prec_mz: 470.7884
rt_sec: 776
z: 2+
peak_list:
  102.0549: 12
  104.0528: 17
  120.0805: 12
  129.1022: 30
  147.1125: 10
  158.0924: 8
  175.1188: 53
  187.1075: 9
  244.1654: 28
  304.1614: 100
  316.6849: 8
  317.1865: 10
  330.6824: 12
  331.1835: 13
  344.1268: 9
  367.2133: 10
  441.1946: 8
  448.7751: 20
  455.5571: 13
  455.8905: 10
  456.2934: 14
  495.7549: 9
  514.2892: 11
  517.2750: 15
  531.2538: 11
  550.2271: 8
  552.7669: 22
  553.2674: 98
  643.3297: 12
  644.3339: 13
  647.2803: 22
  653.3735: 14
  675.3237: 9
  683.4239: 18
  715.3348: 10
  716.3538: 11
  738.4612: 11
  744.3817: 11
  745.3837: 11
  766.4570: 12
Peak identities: 175.1188 (y1); 456.2934 (y4); 683.4239 (y6); 653.3735 (b6); 766.4570 (b7); 158.0924 (y1-NH3); 738.4612 (a7)
Peptide call: TRNLPALR - firm
PTMs: none; Molecular formula: C40H73N15O11; Precursor error: +0.9 ppm; Explained intensity: 18%; Backbone bonds with an ion: 4 of 7; Precursor neutral mass: 939.562 Da

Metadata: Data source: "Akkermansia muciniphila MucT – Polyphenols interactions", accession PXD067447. The biological source of the sample is Akkermansia muciniphila ATCC BAA-835. Conditions of this sample: strain: MucT (ATCC BAA-835); material: cells; medium: basal medium; treatment: vehicle control; time: 21 h. The proteins underwent trypsin digestion. For these measurements the instrument was Orbitrap Exploris 480 and fragmentation was done by HCD.